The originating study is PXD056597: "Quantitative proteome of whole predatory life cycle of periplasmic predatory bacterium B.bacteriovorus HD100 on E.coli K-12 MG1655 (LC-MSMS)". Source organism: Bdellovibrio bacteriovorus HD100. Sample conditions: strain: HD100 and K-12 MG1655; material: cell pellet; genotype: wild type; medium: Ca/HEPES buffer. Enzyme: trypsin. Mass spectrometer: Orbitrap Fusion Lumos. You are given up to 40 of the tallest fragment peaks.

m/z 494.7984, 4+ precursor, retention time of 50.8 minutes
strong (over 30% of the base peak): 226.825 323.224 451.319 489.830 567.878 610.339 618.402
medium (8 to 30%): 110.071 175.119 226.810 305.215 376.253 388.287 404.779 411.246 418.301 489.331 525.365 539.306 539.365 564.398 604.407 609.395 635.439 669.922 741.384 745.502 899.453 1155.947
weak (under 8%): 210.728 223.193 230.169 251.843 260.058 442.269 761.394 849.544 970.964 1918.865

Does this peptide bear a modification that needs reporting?
Yep: a TMTpro tag on the N-terminus and a TMTpro tag on K1.

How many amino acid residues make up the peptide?
A total of 13 residues.

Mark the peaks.
y1	175.119
y3	411.246
y4	539.306
y5	610.339
y6	741.384
y8	899.453
b2 2+	404.779
b4 2+	489.830
b5 2+	539.365
b6 2+	567.878
b7 2+	618.402
b7-H2O 2+	609.395
imm(H)	110.071
tag ion	305.215

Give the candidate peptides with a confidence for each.
[TMTpro]-K[TMTpro]ALGVGTMAQVHR
Confidence: 0.99

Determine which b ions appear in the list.
b2, b4, b5, b6 and b7.

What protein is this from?
Protein kinase domain-containing protein (Bd2345, Q6MKP3), residues 317 to 329.

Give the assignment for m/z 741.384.
m/z 741.384, ion y6, the last 6 residues (MAQVHR), charge 1+.